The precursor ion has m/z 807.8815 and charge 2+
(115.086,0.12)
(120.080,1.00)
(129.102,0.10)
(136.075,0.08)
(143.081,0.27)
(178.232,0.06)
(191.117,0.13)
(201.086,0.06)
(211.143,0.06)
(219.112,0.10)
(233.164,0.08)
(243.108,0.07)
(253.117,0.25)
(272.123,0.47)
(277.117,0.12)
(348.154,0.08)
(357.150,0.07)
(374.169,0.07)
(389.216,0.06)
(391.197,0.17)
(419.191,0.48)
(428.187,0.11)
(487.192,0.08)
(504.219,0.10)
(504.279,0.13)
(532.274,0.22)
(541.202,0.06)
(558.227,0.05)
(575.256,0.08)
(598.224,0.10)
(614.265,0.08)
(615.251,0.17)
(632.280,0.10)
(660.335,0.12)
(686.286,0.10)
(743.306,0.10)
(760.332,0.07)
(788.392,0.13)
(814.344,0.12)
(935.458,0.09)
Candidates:
- AAEFIQQFNNQAFS - 0.99
Chemical formula: C73H103N19O23 | Calculated monoisotopic mass: 1613.7474 Da | Error: +0.6 ppm | Matched intensity: 74% | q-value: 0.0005 | Precursor neutral mass: 1613.748 Da | Residues whose order the peaks leave open: N9-A12, F13-S14
Assigned peaks:
mz,ion
115.086,a2
120.080,immonium F
143.081,b2
191.117,int AF-CO
201.086,int AE
219.112,int AF
243.108,int NQ
253.117,y2
272.123,b3
277.117,int EF
348.154,int AEF
357.150,int NNQ
389.216,int FIQ
391.197,a4
419.191,b4
428.187,int NNQA
504.219,int QFNN
504.279,a5
532.274,b5
660.335,b6
788.392,b7
935.458,b8

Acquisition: The sample derives from Homo sapiens. Sample details: material: tumor tissue; clinical group: clear cell renal cell carcinoma; extract: HLA class II peptides (Tü39 and L243 immunoprecipitation). Was there a digestion step? No, the peptides were measured without protease treatment. The spectra come from LTQ Orbitrap, and fragmentation was by HCD.